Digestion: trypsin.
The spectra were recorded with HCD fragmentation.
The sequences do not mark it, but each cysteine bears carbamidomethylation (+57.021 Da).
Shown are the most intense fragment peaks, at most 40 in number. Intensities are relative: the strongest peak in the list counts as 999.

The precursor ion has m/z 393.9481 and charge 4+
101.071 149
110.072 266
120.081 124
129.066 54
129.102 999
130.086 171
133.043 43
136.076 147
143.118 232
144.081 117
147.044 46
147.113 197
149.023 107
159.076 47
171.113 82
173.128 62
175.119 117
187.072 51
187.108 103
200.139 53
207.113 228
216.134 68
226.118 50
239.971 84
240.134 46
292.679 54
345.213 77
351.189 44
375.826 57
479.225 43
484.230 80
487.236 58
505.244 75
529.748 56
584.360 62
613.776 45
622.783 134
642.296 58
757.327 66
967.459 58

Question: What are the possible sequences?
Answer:
#1 LSKGETSLDHCPTK | 0.99

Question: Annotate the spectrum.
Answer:
Imm-H 110.072
y1-H2O+ 129.102
y1-NH3+ 130.086
Imm-C(cam) 133.043
y1+ 147.113
a2+ 173.128
y3+ 345.213
y8++ 479.225
y13+++ 487.236
y4+ 505.244
y9++ 529.748
y11-H2O++ 613.776
y11++ 622.783
y5+ 642.296
y6+ 757.327

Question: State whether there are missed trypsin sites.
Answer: Missed sites: 1, after K3.

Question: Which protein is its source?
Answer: Dynein axonemal intermediate chain 3 (DNAI3, Q8IWG1), residues 569 to 582.

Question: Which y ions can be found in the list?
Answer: y1, y3, y4, y5, y6, y8, y9, y11 and y13.